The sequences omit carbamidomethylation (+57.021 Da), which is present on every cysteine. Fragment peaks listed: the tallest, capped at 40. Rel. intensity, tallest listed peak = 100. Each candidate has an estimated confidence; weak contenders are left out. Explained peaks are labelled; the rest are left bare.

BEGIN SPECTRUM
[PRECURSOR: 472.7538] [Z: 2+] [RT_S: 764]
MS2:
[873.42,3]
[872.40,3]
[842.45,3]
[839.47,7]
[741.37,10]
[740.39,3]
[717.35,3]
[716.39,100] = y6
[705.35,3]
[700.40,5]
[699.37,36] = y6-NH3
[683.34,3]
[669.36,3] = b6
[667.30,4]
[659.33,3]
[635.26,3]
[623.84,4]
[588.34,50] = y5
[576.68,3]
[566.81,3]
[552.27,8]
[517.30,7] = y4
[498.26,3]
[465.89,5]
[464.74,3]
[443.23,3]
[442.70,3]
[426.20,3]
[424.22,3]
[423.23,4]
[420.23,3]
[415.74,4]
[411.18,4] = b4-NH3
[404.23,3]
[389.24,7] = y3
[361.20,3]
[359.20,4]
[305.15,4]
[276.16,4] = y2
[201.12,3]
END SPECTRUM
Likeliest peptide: DIQAQLEK
Conf.: very high, 98%
Precursor error: -4.7 ppm
Bond coverage: 5 of 7
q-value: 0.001

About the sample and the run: Species of origin: Nicotiana benthamiana. Sample details: material: leaf; treatment: TurboID-EYFP-p14 (bait); extract: streptavidin enrichment of biotinylated proteins; dose: 200 µM biotin; time: 40 h post-infiltration plus 6 h biotin; method: timsTOF Pro 2, DDA. enzyme=trypsin.